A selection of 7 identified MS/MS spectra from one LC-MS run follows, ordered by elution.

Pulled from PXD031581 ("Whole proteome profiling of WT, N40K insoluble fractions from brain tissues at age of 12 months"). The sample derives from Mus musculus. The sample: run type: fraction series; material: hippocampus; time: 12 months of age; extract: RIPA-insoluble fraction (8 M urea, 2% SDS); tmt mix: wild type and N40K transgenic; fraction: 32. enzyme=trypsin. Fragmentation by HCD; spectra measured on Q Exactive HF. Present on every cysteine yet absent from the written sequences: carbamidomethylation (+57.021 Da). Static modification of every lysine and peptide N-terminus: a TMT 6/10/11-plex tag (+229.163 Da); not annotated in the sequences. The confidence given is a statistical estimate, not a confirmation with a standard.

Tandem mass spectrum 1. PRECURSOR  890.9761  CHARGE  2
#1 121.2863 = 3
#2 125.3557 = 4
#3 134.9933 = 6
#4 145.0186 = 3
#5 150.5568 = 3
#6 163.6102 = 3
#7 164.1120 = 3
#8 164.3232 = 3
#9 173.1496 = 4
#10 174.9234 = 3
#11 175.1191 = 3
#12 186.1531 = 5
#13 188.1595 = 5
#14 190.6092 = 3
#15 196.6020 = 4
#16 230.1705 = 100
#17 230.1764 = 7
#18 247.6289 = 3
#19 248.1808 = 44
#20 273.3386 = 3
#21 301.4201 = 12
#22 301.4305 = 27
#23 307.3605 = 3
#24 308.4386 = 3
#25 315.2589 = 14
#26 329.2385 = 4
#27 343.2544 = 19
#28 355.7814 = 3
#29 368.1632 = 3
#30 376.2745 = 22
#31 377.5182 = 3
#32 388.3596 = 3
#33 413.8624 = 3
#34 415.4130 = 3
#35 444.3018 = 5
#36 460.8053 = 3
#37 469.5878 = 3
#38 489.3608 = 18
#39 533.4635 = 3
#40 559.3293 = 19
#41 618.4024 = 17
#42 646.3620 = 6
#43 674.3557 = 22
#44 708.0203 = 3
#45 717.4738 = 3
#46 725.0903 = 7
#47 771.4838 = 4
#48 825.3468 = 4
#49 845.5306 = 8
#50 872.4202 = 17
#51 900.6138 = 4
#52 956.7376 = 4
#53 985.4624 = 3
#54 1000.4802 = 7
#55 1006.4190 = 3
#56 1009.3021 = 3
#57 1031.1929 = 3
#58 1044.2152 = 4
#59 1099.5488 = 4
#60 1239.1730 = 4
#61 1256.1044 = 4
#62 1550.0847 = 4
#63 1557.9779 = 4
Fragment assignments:
376.2745,y1 +K
489.3608,y2 +L
618.4024,y3 +E
717.4738,y4 +V
845.5306,y5 +Q
343.2544,b1 +I
444.3018,b2 +T
559.3293,b3 +D
674.3557,b4 +D
872.4202,b6-CH4SO
1000.4802,b7-CH4SO
1099.5488,b8-CH4SO
315.2589,a1
646.3620,a4
230.1705,tag ion
Top candidate: ITDDM[Oxidation]DQVELK, probability 99%
Mods: oxidation on M5
Intensity explained: 53%
Cleavages seen: 9 of 10
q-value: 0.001
Protein: DnaJ homolog subfamily A member 4 (Dnaja4, Q9JMC3)
Protein positions: 355-365
Observed mass: 1779.938 Da
Residues whose order the peaks leave open: M5-D6

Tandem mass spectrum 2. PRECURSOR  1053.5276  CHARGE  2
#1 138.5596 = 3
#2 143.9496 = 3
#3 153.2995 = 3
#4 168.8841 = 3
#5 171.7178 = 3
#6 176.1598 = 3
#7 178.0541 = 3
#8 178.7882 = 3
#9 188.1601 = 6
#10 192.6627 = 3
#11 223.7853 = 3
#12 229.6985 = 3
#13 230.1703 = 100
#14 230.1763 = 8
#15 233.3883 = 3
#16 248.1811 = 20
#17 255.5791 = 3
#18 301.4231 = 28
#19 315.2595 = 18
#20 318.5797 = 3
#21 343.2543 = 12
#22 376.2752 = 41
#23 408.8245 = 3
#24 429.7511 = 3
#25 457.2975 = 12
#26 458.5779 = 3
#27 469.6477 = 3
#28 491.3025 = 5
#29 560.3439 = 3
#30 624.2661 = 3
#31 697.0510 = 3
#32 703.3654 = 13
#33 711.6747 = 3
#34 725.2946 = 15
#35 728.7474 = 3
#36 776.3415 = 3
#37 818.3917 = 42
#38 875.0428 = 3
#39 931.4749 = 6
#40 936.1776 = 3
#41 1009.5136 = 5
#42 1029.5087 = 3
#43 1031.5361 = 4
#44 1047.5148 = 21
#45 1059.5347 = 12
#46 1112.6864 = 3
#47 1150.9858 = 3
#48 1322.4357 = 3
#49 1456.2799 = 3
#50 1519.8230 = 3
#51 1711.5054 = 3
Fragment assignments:
376.2752,y1 +K
491.3025,y2 +D
1047.5148,y7
343.2543,b1 +I
457.2975,b2 +N
703.3654,b4 +MD
818.3917,b5 +D
931.4749,b6 +L
1059.5347,b7 +Q
1029.5087,y7-H2O
315.2595,a1
560.3439,a3
1031.5361,a7
230.1703,tag ion
Top candidate: INMDDLQPSENEDK, probability 99%
Mods: only the fixed ones
Intensity explained: 63%
Cleavages seen: 8 of 13
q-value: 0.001
Protein: Voltage-dependent L-type calcium channel subunit alpha-1C (Cacna1c, Q01815)
Protein positions: 821-834
Observed mass: 2105.041 Da
Residues whose order the peaks leave open: M3-D4, P8-E12

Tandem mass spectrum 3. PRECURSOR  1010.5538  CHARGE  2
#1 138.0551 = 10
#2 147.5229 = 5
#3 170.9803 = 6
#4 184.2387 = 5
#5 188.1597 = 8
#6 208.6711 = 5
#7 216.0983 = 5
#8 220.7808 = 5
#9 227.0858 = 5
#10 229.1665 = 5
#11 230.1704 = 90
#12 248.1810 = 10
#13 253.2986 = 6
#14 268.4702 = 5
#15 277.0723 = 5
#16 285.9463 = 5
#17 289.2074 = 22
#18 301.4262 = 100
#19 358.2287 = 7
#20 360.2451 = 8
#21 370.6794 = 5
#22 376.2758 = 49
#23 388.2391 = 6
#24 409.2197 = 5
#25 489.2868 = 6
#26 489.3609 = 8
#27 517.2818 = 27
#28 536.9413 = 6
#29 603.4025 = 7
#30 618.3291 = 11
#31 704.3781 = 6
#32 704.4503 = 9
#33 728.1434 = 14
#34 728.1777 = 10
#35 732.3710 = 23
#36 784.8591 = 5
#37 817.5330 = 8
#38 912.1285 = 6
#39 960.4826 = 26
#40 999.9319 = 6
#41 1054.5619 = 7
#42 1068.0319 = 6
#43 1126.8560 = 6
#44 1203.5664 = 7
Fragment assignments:
376.2758,y1 +K
489.3609,y2 +L
603.4025,y3 +N
704.4503,y4 +T
817.5330,y5 +I
388.2391,b2 +SA
517.2818,b3 +E
618.3291,b4 +T
732.3710,b5 +N
960.4826,b7 +ID
1203.5664,b9 +QD
289.2074,a1
360.2451,a2
489.2868,a3
704.3781,a5
230.1704,tag ion
Top candidate: SAETNIDQDITNLK, probability 99%
Mods: only the fixed ones
Intensity explained: 53%
Cleavages seen: 10 of 13
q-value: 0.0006
Protein: Dystonin (Dst, Q91ZU6)
Protein positions: 6382-6395
Observed mass: 2019.093 Da
Residues whose order the peaks leave open: S1-A2, I6-D7, Q8-D9

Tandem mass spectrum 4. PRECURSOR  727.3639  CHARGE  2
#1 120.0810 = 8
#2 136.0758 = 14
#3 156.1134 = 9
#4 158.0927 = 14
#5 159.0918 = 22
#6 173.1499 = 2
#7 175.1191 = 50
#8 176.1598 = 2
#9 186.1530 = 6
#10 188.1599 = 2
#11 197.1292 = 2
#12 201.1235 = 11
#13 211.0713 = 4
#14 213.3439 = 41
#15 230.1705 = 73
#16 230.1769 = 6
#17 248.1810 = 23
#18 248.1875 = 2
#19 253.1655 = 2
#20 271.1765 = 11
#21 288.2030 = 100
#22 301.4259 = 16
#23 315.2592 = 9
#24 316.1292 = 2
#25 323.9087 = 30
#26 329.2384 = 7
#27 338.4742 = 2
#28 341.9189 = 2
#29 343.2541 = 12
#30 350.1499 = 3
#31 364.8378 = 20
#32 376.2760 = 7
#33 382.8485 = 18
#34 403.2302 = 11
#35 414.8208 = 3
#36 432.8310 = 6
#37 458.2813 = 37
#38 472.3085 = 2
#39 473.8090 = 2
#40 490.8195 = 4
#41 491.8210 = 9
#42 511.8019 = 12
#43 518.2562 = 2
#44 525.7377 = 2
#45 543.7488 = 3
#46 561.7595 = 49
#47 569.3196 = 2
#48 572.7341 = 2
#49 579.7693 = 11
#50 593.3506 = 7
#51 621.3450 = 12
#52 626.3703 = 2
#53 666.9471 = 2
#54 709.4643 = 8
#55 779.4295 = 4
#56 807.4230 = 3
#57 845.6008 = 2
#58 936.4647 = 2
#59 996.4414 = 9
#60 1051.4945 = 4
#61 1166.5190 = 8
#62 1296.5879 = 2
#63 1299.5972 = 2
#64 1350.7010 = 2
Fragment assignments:
175.1191,y1 +R
288.2030,y2 +L
403.2302,y3 +D
518.2562,y4 +D
996.4414,y7 +YWE
343.2541,b1 +L
458.2813,b2 +D
621.3450,b3 +Y
807.4230,b4 +W
936.4647,b5 +E
1051.4945,b6 +D
1166.5190,b7 +D
158.0927,y1-NH3
271.1765,y2-NH3
315.2592,a1
593.3506,a3
779.4295,a4
316.1292,int. WE
350.1499,int. YW
136.0758,Imm-Y
159.0918,Imm-W
230.1705,tag ion
Top candidate: LDYWEDDLR, probability 99%
Mods: only the fixed ones
Intensity explained: 54%
Cleavages seen: 8 of 8
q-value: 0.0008
Observed mass: 1452.713 Da
Residues whose order the peaks leave open: none

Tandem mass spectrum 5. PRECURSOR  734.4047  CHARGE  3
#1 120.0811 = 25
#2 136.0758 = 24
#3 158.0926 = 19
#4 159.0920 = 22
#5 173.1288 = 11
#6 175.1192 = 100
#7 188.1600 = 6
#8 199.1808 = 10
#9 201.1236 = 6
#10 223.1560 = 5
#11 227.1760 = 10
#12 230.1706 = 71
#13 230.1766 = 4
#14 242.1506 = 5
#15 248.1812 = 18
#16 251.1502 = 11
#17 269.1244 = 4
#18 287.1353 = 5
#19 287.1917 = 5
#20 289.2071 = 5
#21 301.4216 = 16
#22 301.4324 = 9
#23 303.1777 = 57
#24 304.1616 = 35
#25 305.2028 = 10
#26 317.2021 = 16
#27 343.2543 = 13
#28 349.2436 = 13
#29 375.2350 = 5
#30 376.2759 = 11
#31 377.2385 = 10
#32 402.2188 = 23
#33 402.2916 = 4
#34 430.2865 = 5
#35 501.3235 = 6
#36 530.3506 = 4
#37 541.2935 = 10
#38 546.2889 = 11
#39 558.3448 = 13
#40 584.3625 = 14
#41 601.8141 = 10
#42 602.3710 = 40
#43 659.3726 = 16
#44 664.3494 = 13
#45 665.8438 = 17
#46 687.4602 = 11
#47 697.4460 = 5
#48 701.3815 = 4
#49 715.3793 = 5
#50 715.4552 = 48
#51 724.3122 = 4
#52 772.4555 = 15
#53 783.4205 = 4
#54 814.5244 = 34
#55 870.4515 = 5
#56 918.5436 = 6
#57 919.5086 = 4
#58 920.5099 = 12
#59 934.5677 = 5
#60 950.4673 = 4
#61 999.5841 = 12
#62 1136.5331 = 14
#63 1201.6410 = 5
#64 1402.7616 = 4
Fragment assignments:
175.1192,y1 +R
304.1616,y2 +E
546.2889,y4 +LE
659.3726,y5 +L
772.4555,y6 +L
999.5841,y8 +QV
1201.6410,y10 +SD
701.3815,y12 2+ +SL
287.1917,b1 +G
402.2188,b2 +D
601.8141,b9 2+
665.8438,b10 2+ +Q
715.3793,b11 2+ +V
158.0926,y1-NH3
287.1353,y2-NH3
541.2935,b3-NH3
783.4205,b5-NH3
870.4515,b6-NH3
230.1706,tag ion
Top candidate: GDRIESLSDQVLLLEER, probability 99%
Mods: only the fixed ones
Intensity explained: 39%
Cleavages seen: 11 of 16
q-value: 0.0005
Protein: Epidermal growth factor-like protein 8 (Egfl8, Q6GUQ1)
Protein positions: 260-276
Observed mass: 2200.192 Da
Residues whose order the peaks leave open: R3-E5, S6-L7, S8-D9, L14-E15

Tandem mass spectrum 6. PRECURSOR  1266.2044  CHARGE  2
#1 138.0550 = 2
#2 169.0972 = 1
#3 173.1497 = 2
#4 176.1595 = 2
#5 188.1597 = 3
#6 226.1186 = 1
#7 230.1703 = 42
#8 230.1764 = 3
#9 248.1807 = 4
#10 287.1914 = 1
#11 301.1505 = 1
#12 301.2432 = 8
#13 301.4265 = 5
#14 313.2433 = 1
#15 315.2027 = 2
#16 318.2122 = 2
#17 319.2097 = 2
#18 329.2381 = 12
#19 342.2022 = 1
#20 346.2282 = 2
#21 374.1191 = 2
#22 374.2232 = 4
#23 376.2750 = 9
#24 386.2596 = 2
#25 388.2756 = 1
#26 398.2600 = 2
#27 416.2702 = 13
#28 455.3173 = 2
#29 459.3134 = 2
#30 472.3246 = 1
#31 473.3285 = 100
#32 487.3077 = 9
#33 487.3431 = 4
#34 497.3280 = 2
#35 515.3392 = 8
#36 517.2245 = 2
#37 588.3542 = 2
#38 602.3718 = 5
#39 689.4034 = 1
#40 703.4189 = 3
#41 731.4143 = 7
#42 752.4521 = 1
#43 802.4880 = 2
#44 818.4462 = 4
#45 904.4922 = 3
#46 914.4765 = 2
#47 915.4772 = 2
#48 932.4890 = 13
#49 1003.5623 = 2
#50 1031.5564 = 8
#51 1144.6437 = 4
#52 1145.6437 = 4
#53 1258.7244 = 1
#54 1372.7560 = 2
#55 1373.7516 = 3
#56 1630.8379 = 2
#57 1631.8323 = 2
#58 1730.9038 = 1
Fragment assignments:
376.2750,y1 +K
473.3285,y2 +P
588.3542,y3 +D
689.4034,y4 +T
802.4880,y5 +L
329.2381,b1 +V
416.2702,b2 +S
515.3392,b3 +V
602.3718,b4 +S
731.4143,b5 +E
818.4462,b6 +S
932.4890,b7 +N
1031.5564,b8 +V
1144.6437,b9 +L
1372.7560,b11 +LD
1630.8379,b13 +EE
455.3173,y2-H2O
398.2600,b2-H2O
497.3280,b3-H2O
914.4765,b7-H2O
301.2432,a1
388.2756,a2
487.3431,a3
703.4189,a5
904.4922,a7
1003.5623,a8
301.1505,int. SNV
342.2022,int. LLD
374.1191,int. DEE
230.1703,tag ion
915.4772,b7-H2O iso1
1145.6437,b9 iso1
1373.7516,b11 iso1
1631.8323,b13 iso1
Top candidate: VSVSESNVLLDEEVLTDPK, probability 99%
Mods: only the fixed ones
Intensity explained: 83%
Cleavages seen: 16 of 18
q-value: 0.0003
Protein: Neurofibromin (Nf1, Q04690)
Protein positions: 2598-2616
Observed mass: 2530.394 Da
Residues whose order the peaks leave open: L10-D11

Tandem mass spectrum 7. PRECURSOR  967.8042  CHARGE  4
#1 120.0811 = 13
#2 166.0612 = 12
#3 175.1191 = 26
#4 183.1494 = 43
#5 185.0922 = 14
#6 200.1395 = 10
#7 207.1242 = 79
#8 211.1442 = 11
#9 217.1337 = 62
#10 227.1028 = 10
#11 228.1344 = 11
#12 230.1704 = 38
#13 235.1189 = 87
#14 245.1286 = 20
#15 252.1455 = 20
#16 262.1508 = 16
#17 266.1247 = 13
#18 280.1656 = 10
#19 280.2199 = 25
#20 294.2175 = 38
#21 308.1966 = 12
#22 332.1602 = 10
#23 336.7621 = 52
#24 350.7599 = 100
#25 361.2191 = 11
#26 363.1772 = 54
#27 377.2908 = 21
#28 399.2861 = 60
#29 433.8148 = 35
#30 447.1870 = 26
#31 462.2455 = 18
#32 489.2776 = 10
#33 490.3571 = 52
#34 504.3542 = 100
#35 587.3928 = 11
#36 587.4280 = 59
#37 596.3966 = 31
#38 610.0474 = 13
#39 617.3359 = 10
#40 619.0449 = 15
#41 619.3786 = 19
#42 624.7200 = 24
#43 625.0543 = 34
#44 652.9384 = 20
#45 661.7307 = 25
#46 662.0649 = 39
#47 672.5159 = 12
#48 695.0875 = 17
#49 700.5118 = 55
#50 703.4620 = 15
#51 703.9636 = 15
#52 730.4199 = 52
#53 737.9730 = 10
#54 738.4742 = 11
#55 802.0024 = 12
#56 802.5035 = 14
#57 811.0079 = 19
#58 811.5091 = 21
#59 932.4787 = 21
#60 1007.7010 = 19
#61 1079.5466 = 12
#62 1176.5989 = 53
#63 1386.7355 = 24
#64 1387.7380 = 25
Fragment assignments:
175.1191,y1 +R
262.1508,y2 +S
361.2191,y3 +V
489.2776,y4 +Q
617.3359,y5 +Q
730.4199,y6 +L
932.4787,y8 +SD
1079.5466,y9 +F
1176.5989,y10 +P
1386.7355,y12 +PI
587.4280,b1 +K
294.2175,b1 2+
700.5118,b2 +L
350.7599,b2 2+
399.2861,b3 2+ +P
1007.7010,b5 +PL
504.3542,b5 2+
596.3966,b7 2+ +PS
652.9384,b8 2+ +L
703.4620,b9 2+ +T
811.0079,b11 2+ +SQ
619.0449,b13 3+ +PH
661.7307,b14 3+ +Q
587.3928,b7-H2O 2+
737.9730,b10-H2O 2+
802.0024,b11-H2O 2+
672.5159,a2
183.1494,int. LP-CO
185.0922,int. PS
200.1395,int. QV-CO
207.1242,int. PH-CO
211.1442,int. LP
217.1337,int. PF-CO
227.1028,int. EP
228.1344,int. QV
235.1189,int. PH
245.1286,int. PF
266.1247,int. HQ
308.1966,int. LPP
332.1602,int. PFS
363.1772,int. QPH
447.1870,int. PFSD
462.2455,int. PHQV
120.0811,Imm-F
230.1704,tag ion
619.3786,b13 3+ iso1
662.0649,b14 3+ iso1
703.9636,b9 2+ iso1
738.4742,b10-H2O 2+ iso1
802.5035,b11-H2O 2+ iso1
811.5091,b11 2+ iso1
1387.7380,y12 iso1
Top candidate: KLPPLPSLTSQPHQVLASEPIPFSDLQQVSR, probability 99%
Mods: only the fixed ones
Intensity explained: 83%
Cleavages seen: 20 of 30
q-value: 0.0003
Protein: Ragulator complex protein LAMTOR1 (Lamtor1, Q9CQ22)
Protein positions: 104-134
Observed mass: 3867.188 Da
Residues whose order the peaks leave open: P4-L5, P6-S7, S10-Q11, P12-H13, V15-E19, P20-I21, S24-D25